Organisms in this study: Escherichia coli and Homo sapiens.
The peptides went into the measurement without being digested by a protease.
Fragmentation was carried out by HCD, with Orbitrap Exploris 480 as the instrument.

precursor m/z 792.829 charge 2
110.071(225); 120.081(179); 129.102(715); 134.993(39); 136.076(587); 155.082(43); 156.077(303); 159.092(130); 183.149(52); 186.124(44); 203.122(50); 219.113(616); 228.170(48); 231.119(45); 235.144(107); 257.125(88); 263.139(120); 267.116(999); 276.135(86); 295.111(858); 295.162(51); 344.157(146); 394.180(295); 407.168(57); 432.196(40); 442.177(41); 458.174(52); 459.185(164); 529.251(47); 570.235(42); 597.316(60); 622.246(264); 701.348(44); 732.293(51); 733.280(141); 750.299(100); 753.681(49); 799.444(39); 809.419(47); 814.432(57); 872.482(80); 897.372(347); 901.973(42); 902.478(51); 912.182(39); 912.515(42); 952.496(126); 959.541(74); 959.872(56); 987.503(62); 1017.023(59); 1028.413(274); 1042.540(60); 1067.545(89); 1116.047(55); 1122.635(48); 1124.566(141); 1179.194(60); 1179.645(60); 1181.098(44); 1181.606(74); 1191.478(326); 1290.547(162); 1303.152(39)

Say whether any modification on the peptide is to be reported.
None to report.

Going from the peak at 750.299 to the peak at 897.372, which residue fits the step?
Gap 147.073: phenylalanine (F), residue mass 147.068.

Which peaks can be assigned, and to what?
y1 +H at 156.077 | y2 +T at 257.125 | y3 +S at 344.157 | y4 +D at 459.185 | y5 +Y at 622.246 | y6 +Q at 750.299 | y7 +F at 897.372 | y8 +M at 1028.413 | y9 +Y at 1191.478 | y10 +V at 1290.547 | b2 +YM at 295.111 | b3 +V at 394.180 | y6-18 at 732.293 | y6-17 at 733.280 | a2 at 267.116 | internal VY-28 at 235.144 | internal VY at 263.139 | internal FQ at 276.135 | internal YMF at 442.177 | internal YMFQ at 570.235 | Imm-H at 110.071 | Imm-F at 120.081 | Imm-Y at 136.076

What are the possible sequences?
1) YMVYMFQYDSTH (confident)

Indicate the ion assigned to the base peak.
m/z 267.116: a2, the first 2 residues (YM), charge 1+, minus CO.

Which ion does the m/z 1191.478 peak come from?
The ion observed at m/z 1191.478 is y9. It represents the last 9 residues (YMFQYDSTH), charge 1+.